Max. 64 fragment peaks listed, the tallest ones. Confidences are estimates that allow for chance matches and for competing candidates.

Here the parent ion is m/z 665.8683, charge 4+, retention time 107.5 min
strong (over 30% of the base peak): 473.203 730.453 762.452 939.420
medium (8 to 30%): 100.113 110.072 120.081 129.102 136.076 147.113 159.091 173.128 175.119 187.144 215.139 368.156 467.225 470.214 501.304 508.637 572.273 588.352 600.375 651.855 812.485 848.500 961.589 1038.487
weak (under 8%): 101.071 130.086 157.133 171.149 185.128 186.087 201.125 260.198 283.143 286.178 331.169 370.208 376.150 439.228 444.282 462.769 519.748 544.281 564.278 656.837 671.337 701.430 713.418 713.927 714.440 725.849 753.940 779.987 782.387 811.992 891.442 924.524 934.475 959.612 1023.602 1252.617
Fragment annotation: 147.113 (y1); 260.198 (y2); 444.282 (y4); 501.304 (y5); 600.375 (y6); 713.927 (y13^2+); 762.452 (y14^2+); 508.637 (y14^3+); 811.992 (y15^2+); 368.156 (b3); 467.225 (b4); 564.278 (b5); 331.169 (b6^2+); 939.420 (b8); 470.214 (b8^2+); 1038.487 (b9); 519.748 (b9^2+); 129.102 (y1-H2O); 130.086 (y1-NH3); 730.453 (y14-CH4SO^2+); 753.940 (y14-NH3^2+); 779.987 (y15-CH4SO^2+); 439.228 (a4); 173.128 (int(SL-CO)); 201.125 (int(SL)); 376.150 (int(PYD)); 473.203 (int(PPYD)); 572.273 (int(PPYDV)); 671.337 (int(PPYDVV)); 110.072 (imm(H)); 136.076 (imm(Y))
Rank 1: TEHVPPYDVVPSM(ox)RPIILVGPSLK
Reliability: 0.99
Mods: oxidation on M13
Elemental formula: C122H198N30O34S
Mass error: +1.3 ppm
Intensity explained: 68%
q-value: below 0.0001
Taxon: Mus musculus
Stretches of unproven order: T1-H3, Y7-D8, S12-L18, P21-S22

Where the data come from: This one is from Mus musculus. Sample details: genotype: wild type; material: skeletal muscle; extract: integral membrane fraction (carbonate-extracted); time: adult. The digesting enzyme was trypsin.